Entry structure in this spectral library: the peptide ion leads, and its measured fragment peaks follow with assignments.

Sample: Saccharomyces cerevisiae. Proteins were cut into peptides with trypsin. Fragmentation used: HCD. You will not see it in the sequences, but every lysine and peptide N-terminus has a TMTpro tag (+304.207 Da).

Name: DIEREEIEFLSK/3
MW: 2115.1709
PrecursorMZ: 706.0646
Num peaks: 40
120.081 10 immonium F
178.397 17
230.170 19
305.214 12 cleaved tag
420.241 30 b(1)+
451.320 24 y(1)+
538.352 46 y(2)+
538.781 20 b(6)++
651.436 20 y(3)+
659.844 33 b(8)++
662.368 11 b(3)+
727.913 11 y(9)++
733.378 24 b(9)++
789.920 19 b(10)++
798.504 18 y(4)+
842.441 15
848.975 38 y(11)++
906.488 13
927.547 15 y(5)+
942.507 13
944.010 14
969.514 14
971.019 10
972.521 14
977.528 21
978.025 83
980.028 79
981.032 100
1059.526 19 b(6)-NH3+
1318.682 18 b(8)+
1465.751 15 b(9)+
1550.838 18 a(10)+
1578.831 17 b(10)+
1793.902 35
1795.900 31
1799.922 14
1801.918 29
1803.928 21
1805.935 34
1807.933 16
Assignment confidence: confident, 99%

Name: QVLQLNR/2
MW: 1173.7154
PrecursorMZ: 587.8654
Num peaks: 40
175.119 23 y(1)+
178.398 10
230.170 9
242.150 7
255.109 5
272.136 11 y(2)-NH3+
305.215 6 cleaved tag
385.220 4 y(3)-NH3+
404.283 5
433.274 18 b(1)+
451.321 19
530.305 5 y(4)+
532.342 22 b(2)+
535.306 4
579.353 8 p-NH3++
582.361 7
643.389 7 y(5)+
645.426 23 b(3)+
664.348 19
669.394 5
742.457 12 y(6)+
773.485 24 b(4)+
777.432 8
886.567 7 b(5)+
942.548 6
945.559 11
996.561 13
1001.578 8
1002.579 15
1012.589 27
1013.586 84
1014.585 100
1017.596 57
1018.600 68
1019.604 98
1041.583 4
1043.582 6
1045.592 6
1046.596 7
1048.601 6
Assignment confidence: confident, 99%